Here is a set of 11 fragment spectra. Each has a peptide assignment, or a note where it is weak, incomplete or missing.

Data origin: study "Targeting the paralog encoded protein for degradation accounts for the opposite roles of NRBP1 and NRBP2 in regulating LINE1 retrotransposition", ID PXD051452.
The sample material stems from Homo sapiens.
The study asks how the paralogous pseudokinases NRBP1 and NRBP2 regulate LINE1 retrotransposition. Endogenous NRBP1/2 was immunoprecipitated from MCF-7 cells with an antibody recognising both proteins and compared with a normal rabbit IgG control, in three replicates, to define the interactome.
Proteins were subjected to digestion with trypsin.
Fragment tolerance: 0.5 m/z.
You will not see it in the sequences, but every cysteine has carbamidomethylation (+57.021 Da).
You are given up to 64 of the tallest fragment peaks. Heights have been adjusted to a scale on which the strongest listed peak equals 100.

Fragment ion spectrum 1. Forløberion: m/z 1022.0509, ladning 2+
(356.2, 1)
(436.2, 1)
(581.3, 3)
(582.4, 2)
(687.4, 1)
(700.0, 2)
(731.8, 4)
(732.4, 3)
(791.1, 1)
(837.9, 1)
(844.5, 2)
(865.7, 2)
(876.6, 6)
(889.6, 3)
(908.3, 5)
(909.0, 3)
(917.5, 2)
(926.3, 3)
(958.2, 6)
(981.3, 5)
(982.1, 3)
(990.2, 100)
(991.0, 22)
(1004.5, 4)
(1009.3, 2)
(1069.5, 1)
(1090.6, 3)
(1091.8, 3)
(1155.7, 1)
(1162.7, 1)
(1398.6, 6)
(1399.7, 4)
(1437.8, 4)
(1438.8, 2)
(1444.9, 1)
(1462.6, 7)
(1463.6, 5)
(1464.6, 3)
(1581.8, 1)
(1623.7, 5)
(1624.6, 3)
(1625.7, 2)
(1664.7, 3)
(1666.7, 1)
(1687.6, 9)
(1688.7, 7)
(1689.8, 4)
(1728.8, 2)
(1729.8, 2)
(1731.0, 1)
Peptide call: KVKPQPPLSDAYLSGM(+15.99)PAK
Probability: 90%
Modified residues: oxidation on M16
Formula: C92H151N23O27S
Calculated monoisotopic mass: 2042.0870 Da
Matched intensity: 23%
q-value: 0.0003
Protein match: Large proline-rich protein BAG6 (BAG6, P46379)
Peak identities: 356.2 = b3, 436.2 = b4-17, 581.3 = b5, 731.8 = y14^2, 908.3 = y17^2, 958.2 = y18^2, 1090.6 = b10, 1437.8 = b13, 1438.8 = b13 M+1, 1462.6 = y14, 1463.6 = y14 M+1, 1581.8 = b15, 1687.6 = y16, 1688.7 = y16 M+1, 1728.8 = b16, 1729.8 = b16 M+1

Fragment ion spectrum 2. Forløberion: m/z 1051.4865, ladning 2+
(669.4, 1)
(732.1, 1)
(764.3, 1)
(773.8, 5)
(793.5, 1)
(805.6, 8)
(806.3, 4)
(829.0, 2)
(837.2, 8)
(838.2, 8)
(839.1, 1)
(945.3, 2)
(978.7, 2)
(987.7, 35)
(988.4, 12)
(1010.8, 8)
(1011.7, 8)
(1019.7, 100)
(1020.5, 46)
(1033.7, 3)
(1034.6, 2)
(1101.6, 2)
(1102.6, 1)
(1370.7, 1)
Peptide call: ILSDM(+15.99)RSQYEVM(+15.99)AEQNR
Probability: 60%
Peak identities: 764.3 = y6, 837.2 = y13^2

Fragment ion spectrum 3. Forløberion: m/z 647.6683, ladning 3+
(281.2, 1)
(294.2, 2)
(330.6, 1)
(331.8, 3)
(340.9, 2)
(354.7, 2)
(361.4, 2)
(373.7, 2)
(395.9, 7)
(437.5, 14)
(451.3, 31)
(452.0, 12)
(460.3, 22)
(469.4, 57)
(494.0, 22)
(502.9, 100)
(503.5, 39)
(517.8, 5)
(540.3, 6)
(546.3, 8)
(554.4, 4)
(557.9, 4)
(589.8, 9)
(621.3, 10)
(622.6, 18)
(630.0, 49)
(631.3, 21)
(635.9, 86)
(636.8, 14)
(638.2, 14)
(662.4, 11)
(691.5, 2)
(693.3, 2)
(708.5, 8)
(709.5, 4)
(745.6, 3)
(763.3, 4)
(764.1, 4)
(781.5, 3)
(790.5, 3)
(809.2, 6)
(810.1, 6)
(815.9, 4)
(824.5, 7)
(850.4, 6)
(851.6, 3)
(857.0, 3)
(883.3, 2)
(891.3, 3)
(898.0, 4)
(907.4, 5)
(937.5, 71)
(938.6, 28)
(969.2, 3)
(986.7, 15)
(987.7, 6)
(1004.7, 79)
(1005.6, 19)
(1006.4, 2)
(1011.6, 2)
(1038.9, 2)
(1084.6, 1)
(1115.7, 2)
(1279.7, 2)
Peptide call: FRGM(+15.99)ISTQPGSTPLASFK
Probability: 99%
Modified residues: oxidation on M4
Formula: C86H137N23O26S
Calculated monoisotopic mass: 1939.9826 Da
Matched intensity: 56%
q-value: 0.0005
Peak identities: 294.2 = y2, 331.8 = y6^2, 460.3 = b8-18^2, 469.4 = b8^2, 494.0 = y10-18^2, 502.9 = y10^2, 517.8 = b9^2, 546.3 = b10^2, 557.9 = y11-18^2, 589.8 = b11^2, 621.3 = b5, 631.3 = b12-18^2, 662.4 = y6, 763.3 = y7, 824.5 = b16^2, 850.4 = y8, 851.6 = y8 M+1, 907.4 = y9, 937.5 = b8, 938.6 = b8 M+1, 1004.7 = y10, 1005.6 = y10 M+1

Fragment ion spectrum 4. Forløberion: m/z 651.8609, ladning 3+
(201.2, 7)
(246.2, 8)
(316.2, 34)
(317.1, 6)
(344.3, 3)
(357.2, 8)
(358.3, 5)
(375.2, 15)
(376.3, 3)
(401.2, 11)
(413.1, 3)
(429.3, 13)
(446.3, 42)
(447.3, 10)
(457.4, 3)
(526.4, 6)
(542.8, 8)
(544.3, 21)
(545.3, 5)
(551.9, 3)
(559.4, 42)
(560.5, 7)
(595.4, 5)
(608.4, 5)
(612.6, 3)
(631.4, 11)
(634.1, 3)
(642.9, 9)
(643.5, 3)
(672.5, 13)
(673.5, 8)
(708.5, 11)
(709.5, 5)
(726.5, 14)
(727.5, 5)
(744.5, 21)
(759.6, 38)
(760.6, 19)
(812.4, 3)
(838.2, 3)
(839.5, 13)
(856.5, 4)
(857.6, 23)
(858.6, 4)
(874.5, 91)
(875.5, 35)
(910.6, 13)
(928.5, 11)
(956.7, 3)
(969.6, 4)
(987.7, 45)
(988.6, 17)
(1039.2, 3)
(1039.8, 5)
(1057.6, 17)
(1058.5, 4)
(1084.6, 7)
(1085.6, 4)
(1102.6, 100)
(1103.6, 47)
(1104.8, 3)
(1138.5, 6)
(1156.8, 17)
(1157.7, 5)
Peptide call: unknown

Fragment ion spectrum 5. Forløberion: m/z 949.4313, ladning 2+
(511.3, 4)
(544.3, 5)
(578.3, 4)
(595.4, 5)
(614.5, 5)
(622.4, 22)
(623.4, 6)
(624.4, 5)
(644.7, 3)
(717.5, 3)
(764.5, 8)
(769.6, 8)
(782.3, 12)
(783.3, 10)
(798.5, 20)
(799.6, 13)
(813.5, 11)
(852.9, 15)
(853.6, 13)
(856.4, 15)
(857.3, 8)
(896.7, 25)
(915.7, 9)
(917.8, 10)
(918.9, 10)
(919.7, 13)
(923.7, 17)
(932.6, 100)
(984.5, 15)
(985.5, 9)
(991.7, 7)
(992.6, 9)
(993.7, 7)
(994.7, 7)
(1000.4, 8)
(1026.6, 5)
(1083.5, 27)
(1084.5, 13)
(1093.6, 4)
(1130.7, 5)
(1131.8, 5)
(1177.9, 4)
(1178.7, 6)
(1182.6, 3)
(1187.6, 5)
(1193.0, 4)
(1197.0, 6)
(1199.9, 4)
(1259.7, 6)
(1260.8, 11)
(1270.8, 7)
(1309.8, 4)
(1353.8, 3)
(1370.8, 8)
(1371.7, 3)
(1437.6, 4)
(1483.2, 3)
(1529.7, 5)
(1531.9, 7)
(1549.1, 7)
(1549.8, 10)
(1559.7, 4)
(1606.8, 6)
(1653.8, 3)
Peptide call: no peptide assigned

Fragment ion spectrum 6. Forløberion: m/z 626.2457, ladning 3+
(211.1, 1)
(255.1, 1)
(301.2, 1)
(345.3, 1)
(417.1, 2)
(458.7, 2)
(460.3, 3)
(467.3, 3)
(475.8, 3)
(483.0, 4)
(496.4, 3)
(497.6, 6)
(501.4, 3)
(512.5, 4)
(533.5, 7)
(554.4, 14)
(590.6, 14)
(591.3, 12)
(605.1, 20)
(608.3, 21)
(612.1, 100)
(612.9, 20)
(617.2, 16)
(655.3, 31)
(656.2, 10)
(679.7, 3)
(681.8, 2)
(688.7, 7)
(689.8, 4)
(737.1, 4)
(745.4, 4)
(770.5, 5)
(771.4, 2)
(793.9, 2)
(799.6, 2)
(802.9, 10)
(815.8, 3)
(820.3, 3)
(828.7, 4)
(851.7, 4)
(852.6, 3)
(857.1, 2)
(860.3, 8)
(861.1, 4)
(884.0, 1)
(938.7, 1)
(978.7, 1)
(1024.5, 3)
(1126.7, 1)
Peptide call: unidentified

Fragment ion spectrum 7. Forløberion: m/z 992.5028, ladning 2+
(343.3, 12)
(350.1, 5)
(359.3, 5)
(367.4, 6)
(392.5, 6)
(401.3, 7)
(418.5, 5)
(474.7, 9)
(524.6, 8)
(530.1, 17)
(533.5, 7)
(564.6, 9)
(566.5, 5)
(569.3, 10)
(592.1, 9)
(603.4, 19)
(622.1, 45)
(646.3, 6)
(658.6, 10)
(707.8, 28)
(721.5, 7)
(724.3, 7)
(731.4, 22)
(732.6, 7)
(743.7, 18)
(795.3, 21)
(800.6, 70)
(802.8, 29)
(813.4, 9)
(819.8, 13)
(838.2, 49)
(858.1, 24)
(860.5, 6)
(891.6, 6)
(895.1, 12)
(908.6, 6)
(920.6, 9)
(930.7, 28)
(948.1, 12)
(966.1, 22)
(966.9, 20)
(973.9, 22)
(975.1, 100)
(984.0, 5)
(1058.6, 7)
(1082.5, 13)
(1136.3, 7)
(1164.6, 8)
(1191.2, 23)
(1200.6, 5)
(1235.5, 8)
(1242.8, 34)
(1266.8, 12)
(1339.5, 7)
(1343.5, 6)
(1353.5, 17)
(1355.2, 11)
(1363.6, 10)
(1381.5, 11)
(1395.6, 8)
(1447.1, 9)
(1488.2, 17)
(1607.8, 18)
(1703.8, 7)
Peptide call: no peptide assigned

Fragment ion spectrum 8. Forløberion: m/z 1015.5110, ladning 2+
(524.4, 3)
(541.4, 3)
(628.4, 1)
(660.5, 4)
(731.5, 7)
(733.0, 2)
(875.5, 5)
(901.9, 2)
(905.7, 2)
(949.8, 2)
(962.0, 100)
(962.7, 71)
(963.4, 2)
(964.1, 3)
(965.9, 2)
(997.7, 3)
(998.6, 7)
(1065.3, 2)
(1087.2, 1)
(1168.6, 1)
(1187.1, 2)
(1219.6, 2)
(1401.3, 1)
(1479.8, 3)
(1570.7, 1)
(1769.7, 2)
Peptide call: unassigned

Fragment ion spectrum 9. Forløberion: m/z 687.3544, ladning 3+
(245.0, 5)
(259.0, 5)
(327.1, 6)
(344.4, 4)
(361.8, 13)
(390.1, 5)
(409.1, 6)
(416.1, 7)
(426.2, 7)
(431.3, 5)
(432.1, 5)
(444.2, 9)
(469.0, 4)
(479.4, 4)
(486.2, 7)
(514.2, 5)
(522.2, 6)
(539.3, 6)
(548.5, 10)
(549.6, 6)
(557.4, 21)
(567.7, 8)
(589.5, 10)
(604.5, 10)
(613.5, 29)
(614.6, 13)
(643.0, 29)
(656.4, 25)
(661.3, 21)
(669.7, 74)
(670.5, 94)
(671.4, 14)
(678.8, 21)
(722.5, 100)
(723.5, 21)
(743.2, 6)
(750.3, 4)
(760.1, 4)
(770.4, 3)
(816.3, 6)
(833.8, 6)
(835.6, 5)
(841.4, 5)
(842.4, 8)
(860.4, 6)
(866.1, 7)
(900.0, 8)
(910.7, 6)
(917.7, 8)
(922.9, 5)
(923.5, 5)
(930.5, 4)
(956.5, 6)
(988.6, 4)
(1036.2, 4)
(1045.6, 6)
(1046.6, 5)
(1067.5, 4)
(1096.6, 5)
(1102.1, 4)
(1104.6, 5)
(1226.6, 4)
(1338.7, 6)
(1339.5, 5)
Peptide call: NLESHLM(+15.99)SPAEIPGQPVPK
Probability: 55%
Peak identities: 361.8 = y7^2, 426.2 = b4-18, 444.2 = b4, 548.5 = b10^2, 604.5 = b11-18^2, 613.5 = b11^2, 661.3 = b12-18^2 or b12-17^2, 669.7 = b12^2, 722.5 = y7, 723.5 = y7 M+1, 835.6 = y8, 841.4 = b7, 1096.6 = b10, 1338.7 = b12, 1339.5 = b12 M+1

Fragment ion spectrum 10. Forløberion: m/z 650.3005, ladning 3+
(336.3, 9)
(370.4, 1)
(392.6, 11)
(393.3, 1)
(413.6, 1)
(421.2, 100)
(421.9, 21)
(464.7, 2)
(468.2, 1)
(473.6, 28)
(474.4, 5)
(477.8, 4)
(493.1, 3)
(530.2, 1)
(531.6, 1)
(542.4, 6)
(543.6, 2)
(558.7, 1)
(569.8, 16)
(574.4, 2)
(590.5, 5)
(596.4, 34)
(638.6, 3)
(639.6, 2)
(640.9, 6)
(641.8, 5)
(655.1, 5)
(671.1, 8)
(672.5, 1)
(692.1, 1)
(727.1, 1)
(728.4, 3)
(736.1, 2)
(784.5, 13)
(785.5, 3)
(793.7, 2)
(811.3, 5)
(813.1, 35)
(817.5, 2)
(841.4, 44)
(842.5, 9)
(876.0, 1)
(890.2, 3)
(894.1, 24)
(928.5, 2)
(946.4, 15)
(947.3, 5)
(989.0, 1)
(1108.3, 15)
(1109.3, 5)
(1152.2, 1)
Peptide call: no peptide assigned

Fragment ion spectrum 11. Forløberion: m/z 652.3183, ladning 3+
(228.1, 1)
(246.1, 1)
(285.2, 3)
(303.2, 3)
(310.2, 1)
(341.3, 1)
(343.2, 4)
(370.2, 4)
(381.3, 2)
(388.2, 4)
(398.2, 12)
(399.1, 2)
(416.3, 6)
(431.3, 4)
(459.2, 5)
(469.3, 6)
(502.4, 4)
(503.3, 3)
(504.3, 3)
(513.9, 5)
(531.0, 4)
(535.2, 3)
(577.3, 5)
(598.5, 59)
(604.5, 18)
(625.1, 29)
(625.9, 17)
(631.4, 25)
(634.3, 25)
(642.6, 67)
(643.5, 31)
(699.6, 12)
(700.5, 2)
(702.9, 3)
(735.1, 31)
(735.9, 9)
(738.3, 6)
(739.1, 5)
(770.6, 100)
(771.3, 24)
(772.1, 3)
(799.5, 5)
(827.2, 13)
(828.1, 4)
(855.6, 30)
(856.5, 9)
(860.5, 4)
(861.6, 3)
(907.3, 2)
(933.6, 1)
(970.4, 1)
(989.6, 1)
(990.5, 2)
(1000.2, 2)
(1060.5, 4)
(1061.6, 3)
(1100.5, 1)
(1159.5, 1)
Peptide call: SPGELAWDAAEEAEVPGVK
Probability: 45%
Peak identities: 285.2 = y3-18, 303.2 = y3, 343.2 = a4, 699.6 = y7, 700.5 = y7 M+1, 827.2 = b16^2, 855.6 = b17^2